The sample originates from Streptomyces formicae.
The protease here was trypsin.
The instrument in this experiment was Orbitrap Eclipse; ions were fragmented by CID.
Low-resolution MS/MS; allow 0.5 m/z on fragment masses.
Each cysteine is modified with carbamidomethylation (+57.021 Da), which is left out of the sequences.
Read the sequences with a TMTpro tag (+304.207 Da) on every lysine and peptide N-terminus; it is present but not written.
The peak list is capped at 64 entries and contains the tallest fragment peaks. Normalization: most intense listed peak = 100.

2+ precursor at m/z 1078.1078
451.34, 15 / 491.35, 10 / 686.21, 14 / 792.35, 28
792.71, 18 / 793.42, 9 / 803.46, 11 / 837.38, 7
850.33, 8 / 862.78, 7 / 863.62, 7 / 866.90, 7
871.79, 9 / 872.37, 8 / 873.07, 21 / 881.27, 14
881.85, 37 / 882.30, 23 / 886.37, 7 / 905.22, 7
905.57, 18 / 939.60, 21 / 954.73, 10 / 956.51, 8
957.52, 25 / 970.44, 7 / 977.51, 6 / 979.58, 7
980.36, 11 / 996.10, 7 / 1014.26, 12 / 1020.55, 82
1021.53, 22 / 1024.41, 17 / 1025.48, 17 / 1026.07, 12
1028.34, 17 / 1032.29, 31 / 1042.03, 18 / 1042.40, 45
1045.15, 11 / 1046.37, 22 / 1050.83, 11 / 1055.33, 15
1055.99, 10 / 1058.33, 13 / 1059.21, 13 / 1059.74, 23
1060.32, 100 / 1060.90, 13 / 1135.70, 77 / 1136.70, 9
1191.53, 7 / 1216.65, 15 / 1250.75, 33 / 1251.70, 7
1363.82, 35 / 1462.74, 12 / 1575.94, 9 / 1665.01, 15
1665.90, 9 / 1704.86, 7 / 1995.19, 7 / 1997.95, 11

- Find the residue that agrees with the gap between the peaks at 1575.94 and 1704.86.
  Observed 128.92, residue mass 129.04, matched to glutamate (E).

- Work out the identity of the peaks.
  451.34 y(1) +K; 792.71 y(4) +VLE; 939.60 y(5) +F; 1135.70 y(7) +PV; 1250.75 y(8) +D; 1363.82 y(9) +I; 1665.01 y(11) +WD; 491.35 b(1) +W; 792.35 b(3) +WD; 905.57 b(4) +I; 1020.55 b(5) +D; 1216.65 b(7) +PV; 1462.74 b(9) +FV; 1575.94 b(10) +L; 1704.86 b(11) +E; 1021.53 b(5)+i; 1136.70 y(7)+i; 1251.70 y(8)+i; 1665.90 y(11)+i

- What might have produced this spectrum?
  WWDIDPVFVLEK
Reliability: 99%

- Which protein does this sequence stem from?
  Ribosomal-protein-S18p-alanine acetyltransferase (KY5_4840, A0A291QE62), residues 21 to 32.

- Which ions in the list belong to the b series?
  b1, b3, b4, b5, b7, b9, b10 and b11.